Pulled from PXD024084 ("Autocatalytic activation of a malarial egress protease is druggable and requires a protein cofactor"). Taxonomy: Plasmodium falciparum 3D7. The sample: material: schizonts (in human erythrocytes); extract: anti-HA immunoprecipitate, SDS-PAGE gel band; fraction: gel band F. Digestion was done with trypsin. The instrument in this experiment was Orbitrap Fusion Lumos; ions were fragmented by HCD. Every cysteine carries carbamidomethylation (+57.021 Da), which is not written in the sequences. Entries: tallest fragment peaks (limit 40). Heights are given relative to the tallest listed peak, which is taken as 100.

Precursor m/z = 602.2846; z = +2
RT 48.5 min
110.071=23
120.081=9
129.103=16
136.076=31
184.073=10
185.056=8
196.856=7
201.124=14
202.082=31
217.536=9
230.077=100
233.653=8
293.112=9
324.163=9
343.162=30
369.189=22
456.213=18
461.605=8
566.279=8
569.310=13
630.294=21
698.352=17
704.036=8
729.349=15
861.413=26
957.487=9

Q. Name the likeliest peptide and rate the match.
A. NDIYELSHVN (confident)

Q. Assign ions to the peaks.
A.
- Imm-H, 110.07
- Imm-Y, 136.08
- int LS, 201.12
- a2, 202.08
- b2, 230.08
- int YE, 293.11
- b3, 343.16
- y3, 369.19
- y4, 456.21
- y5, 569.31
- y6, 698.35
- y7, 861.41